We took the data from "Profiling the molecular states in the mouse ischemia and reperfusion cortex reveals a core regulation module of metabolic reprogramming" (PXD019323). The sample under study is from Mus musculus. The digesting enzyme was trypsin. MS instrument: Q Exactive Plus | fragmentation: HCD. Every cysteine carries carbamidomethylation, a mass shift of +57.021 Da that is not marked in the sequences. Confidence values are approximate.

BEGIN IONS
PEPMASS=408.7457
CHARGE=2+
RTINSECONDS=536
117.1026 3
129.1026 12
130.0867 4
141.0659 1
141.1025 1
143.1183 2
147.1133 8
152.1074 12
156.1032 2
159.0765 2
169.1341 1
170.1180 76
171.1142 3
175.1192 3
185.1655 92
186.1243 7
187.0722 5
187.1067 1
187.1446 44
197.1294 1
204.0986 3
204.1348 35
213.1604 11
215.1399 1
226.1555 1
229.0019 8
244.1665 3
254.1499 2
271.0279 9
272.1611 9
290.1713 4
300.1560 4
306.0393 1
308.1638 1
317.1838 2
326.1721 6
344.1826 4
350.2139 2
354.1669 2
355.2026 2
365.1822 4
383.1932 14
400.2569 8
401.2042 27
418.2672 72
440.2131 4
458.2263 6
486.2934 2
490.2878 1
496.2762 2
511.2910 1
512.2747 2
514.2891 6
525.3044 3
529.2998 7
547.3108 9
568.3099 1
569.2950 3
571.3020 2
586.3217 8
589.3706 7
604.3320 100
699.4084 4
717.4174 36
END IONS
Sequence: VLGEK[hydroxyisobutyryl]GK [90%]
Formula: C36H65N9O12
Calculated mass: 815.4753 Da
Matched intensity: 70%
Backbone bonds with an ion: 6 of 6
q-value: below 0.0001
Peaks accounted for:
129.1026,y(1)-H2O
130.0867,y(1)-NH3
143.1183,int. LG-CO
147.1133,y(1)
159.0765,int. GE-CO
171.1142,int. LG
185.1655,a(2)
186.1243,y(2)-H2O
187.0722,int. GE
187.1067,y(2)-NH3
204.1348,y(2)
213.1604,b(2)
244.1665,int. K[hydroxyisobutyryl]G-CO
272.1611,int. K[hydroxyisobutyryl]G
300.1560,int. LGE
326.1721,int. EK[hydroxyisobutyryl]-H2O
344.1826,int. EK[hydroxyisobutyryl]
383.1932,int. GEK[hydroxyisobutyryl]-H2O
400.2569,y(3)-H2O
401.2042,int. GEK[hydroxyisobutyryl]
418.2672,y(3)
458.2263,int. GEK[hydroxyisobutyryl]G
514.2891,int. LGEK[hydroxyisobutyryl]
529.2998,y(4)-H2O
547.3108,y(4)
586.3217,y(5)-H2O
604.3320,y(5)
699.4084,y(6)-H2O
717.4174,y(6)